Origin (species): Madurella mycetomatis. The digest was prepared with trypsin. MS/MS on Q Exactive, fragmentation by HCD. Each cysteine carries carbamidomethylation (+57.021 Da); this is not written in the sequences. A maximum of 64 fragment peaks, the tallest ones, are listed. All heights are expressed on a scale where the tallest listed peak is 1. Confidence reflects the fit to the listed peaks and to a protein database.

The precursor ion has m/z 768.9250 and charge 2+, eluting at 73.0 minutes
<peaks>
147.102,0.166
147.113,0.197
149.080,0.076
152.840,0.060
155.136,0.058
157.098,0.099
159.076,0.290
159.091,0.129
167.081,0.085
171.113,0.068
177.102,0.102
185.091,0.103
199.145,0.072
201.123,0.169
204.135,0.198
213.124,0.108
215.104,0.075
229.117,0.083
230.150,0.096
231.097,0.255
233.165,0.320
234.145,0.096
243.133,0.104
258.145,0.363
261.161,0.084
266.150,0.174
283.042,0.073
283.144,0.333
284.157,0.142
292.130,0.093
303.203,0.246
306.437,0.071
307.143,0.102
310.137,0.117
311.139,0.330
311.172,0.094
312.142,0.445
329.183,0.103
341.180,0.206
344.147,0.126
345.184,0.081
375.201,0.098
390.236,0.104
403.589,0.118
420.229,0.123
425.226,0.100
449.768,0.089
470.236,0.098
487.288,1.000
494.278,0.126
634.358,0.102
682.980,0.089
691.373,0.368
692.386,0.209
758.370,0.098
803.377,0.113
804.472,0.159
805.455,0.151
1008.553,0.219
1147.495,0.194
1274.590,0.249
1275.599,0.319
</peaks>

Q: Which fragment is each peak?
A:
mz,ion
147.113,y1 +K
204.135,y2 +G
303.203,y3 +V
390.236,y4 +S
487.288,y5 +P
634.358,y6 +F
691.373,y7 +G
1008.553,y10 +GFI
159.076,b2 +TG
258.145,b3 +V
329.183,b4 +A
311.172,b4-H2O
230.150,a3
341.180,internal-PSVG
375.201,internal-GFIG

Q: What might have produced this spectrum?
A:
* TGVASIGFIGFPSVGK, 0.99

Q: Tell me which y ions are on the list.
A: y1, y2, y3, y4, y5, y6, y7 and y10.